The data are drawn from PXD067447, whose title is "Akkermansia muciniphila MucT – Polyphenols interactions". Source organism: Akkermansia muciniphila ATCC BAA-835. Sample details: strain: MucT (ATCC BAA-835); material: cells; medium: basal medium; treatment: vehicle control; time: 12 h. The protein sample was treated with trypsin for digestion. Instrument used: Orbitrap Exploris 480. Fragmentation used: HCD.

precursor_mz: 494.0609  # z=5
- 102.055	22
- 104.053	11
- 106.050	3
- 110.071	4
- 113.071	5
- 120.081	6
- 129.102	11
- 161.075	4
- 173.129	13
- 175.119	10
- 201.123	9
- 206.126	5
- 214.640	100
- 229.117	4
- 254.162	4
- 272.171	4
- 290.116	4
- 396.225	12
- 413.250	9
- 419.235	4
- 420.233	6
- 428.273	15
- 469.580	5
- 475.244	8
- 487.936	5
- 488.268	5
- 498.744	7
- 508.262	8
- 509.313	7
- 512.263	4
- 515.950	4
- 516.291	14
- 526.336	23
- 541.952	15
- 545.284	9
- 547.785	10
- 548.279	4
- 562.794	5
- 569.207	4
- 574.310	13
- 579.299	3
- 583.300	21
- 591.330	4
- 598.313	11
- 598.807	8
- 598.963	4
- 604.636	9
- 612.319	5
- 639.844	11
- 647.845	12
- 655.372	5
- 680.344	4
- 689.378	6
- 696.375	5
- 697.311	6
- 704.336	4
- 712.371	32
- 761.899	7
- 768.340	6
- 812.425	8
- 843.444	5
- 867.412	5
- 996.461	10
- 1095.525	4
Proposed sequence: KGINLEGMTVEVAKHMNADPRR (99%)
Theoretical neutral mass: 2465.2631 Da; Explained intensity: 64%; Backbone bonds with an ion: 12 of 21; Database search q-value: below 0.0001; Protein match: OsmC family protein (Amuc_0342, B2UMX5); Order not shown by the fragments: K1-N4, G7-M8, H15-D19, P20-R21
Explained peaks:
214.640 → y3(2+)
712.371 → y12(2+)
526.336 → b5
102.055 → imm(E)
428.273 → y3
541.952 → y14(3+)
173.129 → internal TV-28
647.845 → y11(2+)
396.225 → b4-17
598.313 → y10(2+)
104.053 → imm(M)
175.119 → y1
604.636 → y16(3+)
413.250 → b4
201.123 → internal TV
812.425 → y14(2+)
508.262 → y13(3+)
475.244 → y12(3+)
498.744 → y8(2+)
509.313 → b5-17
761.899 → y13(2+)
562.794 → y9(2+)
843.444 → b8
655.372 → b6
206.126 → y3-17(2+)
254.162 → internal PR
110.071 → imm(H)
229.117 → internal VE
680.344 → b19(3+)
290.116 → internal GMT